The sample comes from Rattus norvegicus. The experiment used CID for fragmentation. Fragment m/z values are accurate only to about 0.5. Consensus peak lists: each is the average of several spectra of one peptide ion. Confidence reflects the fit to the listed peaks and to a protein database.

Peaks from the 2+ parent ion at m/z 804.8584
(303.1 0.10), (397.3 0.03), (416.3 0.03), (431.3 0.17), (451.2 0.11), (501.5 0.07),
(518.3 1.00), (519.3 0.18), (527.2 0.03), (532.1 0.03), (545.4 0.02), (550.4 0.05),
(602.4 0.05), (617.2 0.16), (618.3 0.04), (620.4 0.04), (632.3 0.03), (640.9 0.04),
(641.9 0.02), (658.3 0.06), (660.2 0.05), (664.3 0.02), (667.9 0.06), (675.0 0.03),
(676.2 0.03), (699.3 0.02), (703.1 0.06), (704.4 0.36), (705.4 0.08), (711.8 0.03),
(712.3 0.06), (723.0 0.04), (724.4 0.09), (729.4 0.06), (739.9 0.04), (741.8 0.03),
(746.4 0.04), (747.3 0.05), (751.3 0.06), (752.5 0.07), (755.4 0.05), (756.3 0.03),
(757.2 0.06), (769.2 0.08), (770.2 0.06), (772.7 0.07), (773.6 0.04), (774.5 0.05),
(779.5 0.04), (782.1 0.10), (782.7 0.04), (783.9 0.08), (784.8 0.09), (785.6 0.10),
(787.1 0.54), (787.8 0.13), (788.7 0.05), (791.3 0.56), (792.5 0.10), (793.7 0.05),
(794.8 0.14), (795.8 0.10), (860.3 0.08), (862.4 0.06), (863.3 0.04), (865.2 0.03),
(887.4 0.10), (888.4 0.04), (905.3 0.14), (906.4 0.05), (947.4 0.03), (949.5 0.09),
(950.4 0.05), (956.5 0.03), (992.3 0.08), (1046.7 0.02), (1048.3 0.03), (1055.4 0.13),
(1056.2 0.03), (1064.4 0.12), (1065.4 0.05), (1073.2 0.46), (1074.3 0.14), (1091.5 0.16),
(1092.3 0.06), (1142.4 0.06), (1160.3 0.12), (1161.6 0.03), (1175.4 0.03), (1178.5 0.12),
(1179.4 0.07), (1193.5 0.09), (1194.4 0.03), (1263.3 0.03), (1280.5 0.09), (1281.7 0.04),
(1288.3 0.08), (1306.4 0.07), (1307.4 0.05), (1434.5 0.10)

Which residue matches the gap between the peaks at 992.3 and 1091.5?
The gap amounts to 99.2; the matching residue is valine (V) at residue mass 99.1.

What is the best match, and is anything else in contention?
DAAASEDSASSVSQQR
Est. probability: 99%

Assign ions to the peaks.
303.1 is y2; 416.3 is b5; 431.3 is y3; 518.3 is y4; 519.3 is y4 iso1; 527.2 is b6-18; 617.2 is y5; 618.3 is y5 iso1; 660.2 is b7; 704.4 is y6; 705.4 is y6 iso1; 791.3 is y7; 862.4 is y8; 863.3 is y8 iso1; 887.4 is b10-18; 888.4 is b10-18 iso1; 905.3 is b10; 906.4 is b10 iso1; 949.5 is y9; 950.4 is y9 iso1; 992.3 is b11; 1064.4 is y10; 1065.4 is y10 iso1; 1073.2 is b12-18; 1074.3 is b12-18 iso1; 1091.5 is b12; 1092.3 is b12 iso1; 1160.3 is b13-18; 1175.4 is y11-18; 1178.5 is b13; 1179.4 is b13 iso1; 1193.5 is y11; 1194.4 is y11 iso1; 1280.5 is y12; 1281.7 is y12 iso1; 1306.4 is b14; 1307.4 is b14 iso1; 1434.5 is b15

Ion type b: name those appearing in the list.
b5, b7, b10, b11, b12, b13, b14 and b15.

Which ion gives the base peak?
Peak m/z 518.3 -> y4: the last 4 residues (SQQR), charge 1+.